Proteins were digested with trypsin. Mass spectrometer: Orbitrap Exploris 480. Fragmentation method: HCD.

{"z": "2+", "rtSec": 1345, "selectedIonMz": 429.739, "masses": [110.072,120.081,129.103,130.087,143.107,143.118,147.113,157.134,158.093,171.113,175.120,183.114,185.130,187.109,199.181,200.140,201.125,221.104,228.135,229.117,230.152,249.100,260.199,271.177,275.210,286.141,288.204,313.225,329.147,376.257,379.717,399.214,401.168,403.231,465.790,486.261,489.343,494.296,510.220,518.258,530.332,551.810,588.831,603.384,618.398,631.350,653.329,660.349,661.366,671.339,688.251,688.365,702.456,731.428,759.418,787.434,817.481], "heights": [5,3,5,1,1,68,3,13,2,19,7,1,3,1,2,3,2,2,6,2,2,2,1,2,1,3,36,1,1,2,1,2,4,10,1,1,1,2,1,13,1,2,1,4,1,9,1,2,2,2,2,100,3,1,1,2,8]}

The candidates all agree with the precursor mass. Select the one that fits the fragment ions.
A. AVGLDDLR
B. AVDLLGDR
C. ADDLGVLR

AVGLDDLR, choice A.

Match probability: 99%
Ion assignments: y6 688.365; a2 143.118; y2 288.204; b2 171.113; y4 518.258; y3 403.231; y5 631.350; y1 175.120; b3 228.135; internal GLDD 401.168; internal GLD 286.141; a3 200.140; y6-NH3 671.339; internal LD 229.117; y2-NH3 271.177; y7 787.434; internal LD-CO 201.125; y1-NH3 158.093
Probable co-eluting peptide: ALDGLDVNITKK/3 at m/z 429.58, with y1 147.113; b2 185.130; y2 275.210; y3 376.257; y4 489.343; y5 603.384; y6 702.456; y7 817.481